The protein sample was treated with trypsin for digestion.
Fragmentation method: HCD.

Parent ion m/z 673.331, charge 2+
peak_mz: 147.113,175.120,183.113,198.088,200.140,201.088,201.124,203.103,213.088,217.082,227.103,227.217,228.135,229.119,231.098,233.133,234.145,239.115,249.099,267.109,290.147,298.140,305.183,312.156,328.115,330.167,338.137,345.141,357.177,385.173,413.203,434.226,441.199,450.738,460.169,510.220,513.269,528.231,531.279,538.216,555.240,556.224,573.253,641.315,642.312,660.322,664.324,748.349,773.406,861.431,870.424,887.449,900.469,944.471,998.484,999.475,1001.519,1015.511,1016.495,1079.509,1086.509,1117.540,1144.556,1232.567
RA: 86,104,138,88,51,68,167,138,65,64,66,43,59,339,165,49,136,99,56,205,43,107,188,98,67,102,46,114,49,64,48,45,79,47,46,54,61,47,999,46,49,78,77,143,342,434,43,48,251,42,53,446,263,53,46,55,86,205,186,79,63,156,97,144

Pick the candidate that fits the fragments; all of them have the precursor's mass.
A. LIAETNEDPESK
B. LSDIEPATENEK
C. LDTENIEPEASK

C, that is, LDTENIEPEASK.

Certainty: almost certain
Peaks accounted for:
* 147.113 = y1
* 234.145 = y2
* 305.183 = y3
* 434.226 = y4
* 531.279 = y5
* 660.322 = y6
* 773.406 = y7
* 887.449 = y8
* 1016.495 = y9
* 1117.540 = y10
* 1232.567 = y11
* 229.119 = b2
* 330.167 = b3
* 573.253 = b5
* 513.269 = y5-H2O
* 642.312 = y6-H2O
* 870.424 = y8-NH3
* 998.484 = y9-H2O
* 999.475 = y9-NH3
* 312.156 = b3-H2O
* 441.199 = b4-H2O
* 555.240 = b5-H2O
* 556.224 = b5-NH3
* 201.124 = a2
* 664.324 = parent-H2O(2+)
* 200.140 = internal NI-CO
* 201.088 = internal EA
* 203.103 = internal TE-CO
* 213.088 = internal TE-H2O
* 217.082 = internal DT
* 227.103 = internal EP
* 228.135 = internal NI
* 231.098 = internal TE
* 298.140 = internal PEA
* 345.141 = internal TEN
* 357.177 = internal ENI
* 385.173 = internal PEAS
* 460.169 = internal DTEN